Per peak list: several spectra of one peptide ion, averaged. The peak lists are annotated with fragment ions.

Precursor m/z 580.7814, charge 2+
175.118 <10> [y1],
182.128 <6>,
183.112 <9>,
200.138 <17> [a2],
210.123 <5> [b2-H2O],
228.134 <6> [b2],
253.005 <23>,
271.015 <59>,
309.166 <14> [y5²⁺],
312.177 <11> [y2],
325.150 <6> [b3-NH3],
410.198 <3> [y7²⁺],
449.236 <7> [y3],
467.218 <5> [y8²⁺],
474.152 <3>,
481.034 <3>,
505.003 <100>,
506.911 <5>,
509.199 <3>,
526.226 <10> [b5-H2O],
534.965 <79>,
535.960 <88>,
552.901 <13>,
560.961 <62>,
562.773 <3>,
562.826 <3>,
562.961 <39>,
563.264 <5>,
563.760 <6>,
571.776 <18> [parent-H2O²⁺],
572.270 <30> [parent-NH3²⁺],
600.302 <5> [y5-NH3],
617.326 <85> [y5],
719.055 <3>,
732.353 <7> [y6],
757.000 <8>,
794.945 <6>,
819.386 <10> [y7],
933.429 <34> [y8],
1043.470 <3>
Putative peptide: QVNSDPAHHR (firm)
Chemical formula: C47H73N19O16; Share of listed intensity explained: 35%; Source protein: V-set and immunoglobulin domain-containing protein 8 (VSIG8, P0DPA2); Position in protein: 64-73; Order taken from the database: Q1-V2, P6-A7

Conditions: In terms of species, the sample is from Homo sapiens. Note that fragmentation was by HCD.